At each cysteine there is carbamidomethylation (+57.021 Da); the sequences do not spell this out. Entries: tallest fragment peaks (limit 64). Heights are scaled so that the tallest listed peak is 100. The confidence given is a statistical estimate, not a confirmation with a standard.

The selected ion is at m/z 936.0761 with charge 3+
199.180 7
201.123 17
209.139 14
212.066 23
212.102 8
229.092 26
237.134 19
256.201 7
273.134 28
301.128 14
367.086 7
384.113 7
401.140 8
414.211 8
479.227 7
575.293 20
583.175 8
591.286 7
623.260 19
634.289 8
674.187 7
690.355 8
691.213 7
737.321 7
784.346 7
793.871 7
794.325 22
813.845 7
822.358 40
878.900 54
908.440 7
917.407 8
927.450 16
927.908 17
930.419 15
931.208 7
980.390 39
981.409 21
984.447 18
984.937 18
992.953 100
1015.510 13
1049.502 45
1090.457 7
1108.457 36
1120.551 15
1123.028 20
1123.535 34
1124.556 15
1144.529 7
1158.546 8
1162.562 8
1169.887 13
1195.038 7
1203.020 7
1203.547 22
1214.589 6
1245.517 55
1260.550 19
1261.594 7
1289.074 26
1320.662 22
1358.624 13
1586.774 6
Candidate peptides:
1. NNGDCFILDLGNNIHQWCGSNSNR with an M+1 precursor - good
PTMs: only the fixed ones; Formula: C115H173N39O40S2; Cleavages seen: 13 of 23; Species: Homo sapiens; Neutral mass: 2805.206 Da (M+1 peak)
Fragment assignments: {"212.066": "b2-NH3", "229.092": "b2", "384.113": "b4-NH3", "401.140": "b4", "623.260": "y10^2", "634.289": "y6", "691.213": "b6-NH3", "794.325": "y7", "813.845": "y14-NH3^2", "822.358": "y14^2", "878.900": "y15^2", "927.908": "y16-NH3^2", "980.390": "y8", "984.447": "y17-NH3^2", "992.953": "y17^2", "1049.502": "y18^2", "1090.457": "y9-H2O", "1108.457": "y9", "1123.028": "y19^2", "1123.535": "y19^2 isotope", "1245.517": "y10", "1260.550": "y21^2", "1289.074": "y22^2"}

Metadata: The sample derives from Homo sapiens. Sample details: material: colon mucosal biopsy (sigmoid colon); clinical group: healthy; treatment: RNAlater; time: 0 min before stabilization; method: label-free nanoLC-MS/MS, Q Exactive Plus, positive HCD. Ions fragmented via HCD.